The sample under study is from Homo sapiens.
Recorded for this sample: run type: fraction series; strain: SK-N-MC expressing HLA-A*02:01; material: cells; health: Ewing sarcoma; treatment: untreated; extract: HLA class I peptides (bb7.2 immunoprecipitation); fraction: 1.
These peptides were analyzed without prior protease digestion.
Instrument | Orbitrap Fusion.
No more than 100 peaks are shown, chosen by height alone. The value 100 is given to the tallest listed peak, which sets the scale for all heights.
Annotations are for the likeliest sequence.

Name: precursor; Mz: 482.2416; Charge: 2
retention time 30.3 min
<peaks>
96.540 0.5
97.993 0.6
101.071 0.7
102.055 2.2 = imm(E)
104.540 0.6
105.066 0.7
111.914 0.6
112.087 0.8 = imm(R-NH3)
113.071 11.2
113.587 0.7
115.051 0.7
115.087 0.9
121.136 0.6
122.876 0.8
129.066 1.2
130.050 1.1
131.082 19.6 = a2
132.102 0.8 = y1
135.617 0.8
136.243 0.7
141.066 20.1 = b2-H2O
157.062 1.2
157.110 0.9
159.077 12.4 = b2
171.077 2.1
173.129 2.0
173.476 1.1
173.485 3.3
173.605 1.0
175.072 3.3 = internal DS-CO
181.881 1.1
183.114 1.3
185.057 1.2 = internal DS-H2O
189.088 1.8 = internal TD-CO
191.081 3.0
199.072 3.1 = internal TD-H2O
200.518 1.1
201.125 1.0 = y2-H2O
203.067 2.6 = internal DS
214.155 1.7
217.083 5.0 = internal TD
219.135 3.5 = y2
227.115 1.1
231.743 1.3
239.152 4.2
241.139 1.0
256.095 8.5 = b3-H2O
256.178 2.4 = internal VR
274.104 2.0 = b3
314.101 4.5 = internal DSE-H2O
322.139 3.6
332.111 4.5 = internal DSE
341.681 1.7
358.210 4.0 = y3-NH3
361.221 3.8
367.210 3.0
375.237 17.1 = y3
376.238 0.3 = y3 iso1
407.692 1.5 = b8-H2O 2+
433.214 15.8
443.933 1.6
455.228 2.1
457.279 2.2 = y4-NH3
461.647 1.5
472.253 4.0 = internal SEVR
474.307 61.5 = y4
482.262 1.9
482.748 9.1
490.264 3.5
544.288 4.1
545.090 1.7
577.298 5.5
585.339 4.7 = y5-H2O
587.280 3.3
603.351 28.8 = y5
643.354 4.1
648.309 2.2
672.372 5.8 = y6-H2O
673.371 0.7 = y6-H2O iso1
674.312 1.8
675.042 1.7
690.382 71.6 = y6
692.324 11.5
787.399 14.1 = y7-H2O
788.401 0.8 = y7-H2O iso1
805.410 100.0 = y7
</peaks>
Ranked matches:
1) GTDSEVRSL (confidence 0.99)
Mods: none
Molecular formula: C38H66N12O17
Precursor error: +1.8 ppm
Backbone bonds with an ion: 7 of 8
Source protein: Ran-binding protein 10 (RANBP10, Q6VN20)
Protein's organism: Homo sapiens
Measured neutral mass: 962.469 Da